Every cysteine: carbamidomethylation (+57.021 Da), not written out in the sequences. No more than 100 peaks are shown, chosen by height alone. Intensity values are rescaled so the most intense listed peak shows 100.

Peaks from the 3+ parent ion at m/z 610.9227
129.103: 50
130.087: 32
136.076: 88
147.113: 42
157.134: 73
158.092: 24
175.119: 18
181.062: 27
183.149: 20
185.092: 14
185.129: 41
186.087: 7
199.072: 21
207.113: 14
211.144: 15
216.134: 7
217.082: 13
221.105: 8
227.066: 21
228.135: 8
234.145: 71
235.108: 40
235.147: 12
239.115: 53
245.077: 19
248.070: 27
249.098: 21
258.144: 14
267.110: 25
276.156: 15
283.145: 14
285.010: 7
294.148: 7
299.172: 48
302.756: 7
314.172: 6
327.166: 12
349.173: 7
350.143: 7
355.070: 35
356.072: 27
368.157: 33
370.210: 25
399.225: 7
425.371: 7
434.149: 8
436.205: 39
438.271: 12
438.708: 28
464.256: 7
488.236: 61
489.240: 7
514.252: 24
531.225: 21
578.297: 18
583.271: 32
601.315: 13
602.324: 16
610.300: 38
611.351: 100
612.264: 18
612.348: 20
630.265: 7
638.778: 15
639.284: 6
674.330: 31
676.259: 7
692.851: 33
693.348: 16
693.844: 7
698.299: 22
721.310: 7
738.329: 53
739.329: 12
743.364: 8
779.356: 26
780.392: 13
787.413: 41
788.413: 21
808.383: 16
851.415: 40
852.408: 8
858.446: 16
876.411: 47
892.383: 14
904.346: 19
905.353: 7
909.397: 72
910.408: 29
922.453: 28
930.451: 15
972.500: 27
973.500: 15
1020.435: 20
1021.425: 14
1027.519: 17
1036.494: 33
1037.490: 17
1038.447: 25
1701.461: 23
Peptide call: EDFYTHEPNDFSDSK, 0.99
Modifications: none | Elemental formula: C80H107N19O31 | Theoretical neutral mass: 1829.7380 Da | Precursor mass error: +4.5 ppm | Stretches of unproven order: E1-D2, F3-Y4, T5-H6, P8-N9
Peaks accounted for:
129.10,y1-H2O
130.09,y1-NH3
136.08,Y immonium
147.11,y1
216.13,y2-H2O
217.08,a2
227.07,b2-H2O
234.15,y2
235.15,y2 M+1
245.08,b2
349.17,y3
368.16,internal THE
436.21,y4
531.23,internal YTHE
583.27,y5
630.27,y11-NH3(2+)
638.78,y11(2+)
639.28,y11(2+) M+1
676.26,internal PNDFSD
698.30,y6
904.35,b7-H2O
905.35,b7-H2O M+1
909.40,y8
910.41,y8 M+1
1020.44,y9-H2O
1038.45,y9
Probable second peptide in the scan: ALNALCNGLM(+15.99)K/2 at m/z 610.81, with b2 185.13, y2 294.15, b3 299.17, b4 370.21, y4 464.26, y5 578.30, y6 738.33, y7 851.42, y8 922.45, y9 1036.49

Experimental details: The sample comes from Drosophila melanogaster. Sample conditions: material: flight muscle. The protein sample was treated with trypsin for digestion. Run on Q Exactive HF, fragmented with HCD.